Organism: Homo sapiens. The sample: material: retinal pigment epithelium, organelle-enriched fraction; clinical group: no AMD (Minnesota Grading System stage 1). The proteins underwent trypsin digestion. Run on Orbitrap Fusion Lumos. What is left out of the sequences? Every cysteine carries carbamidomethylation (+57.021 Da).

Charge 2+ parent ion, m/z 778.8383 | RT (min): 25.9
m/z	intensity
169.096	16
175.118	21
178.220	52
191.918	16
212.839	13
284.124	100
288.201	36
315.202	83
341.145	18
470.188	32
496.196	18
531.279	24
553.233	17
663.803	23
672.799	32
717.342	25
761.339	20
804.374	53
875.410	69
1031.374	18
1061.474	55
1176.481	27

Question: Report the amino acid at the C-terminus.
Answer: That is lysine (K).

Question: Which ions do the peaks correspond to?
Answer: 315.202 = y3 +PAK | 531.279 = y5 +SE | 717.342 = y7 +GE | 804.374 = y8 +S | 875.410 = y9 +A | 1061.474 = y11 +GE | 672.799 = y14^2 +PAD | 169.096 = int. PA | 284.124 = int. PAD | 341.145 = int. PADG | 470.188 = int. PADGE

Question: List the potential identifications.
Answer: (pyro)-QTPADGEASGESEPAK
Confidence: 0.99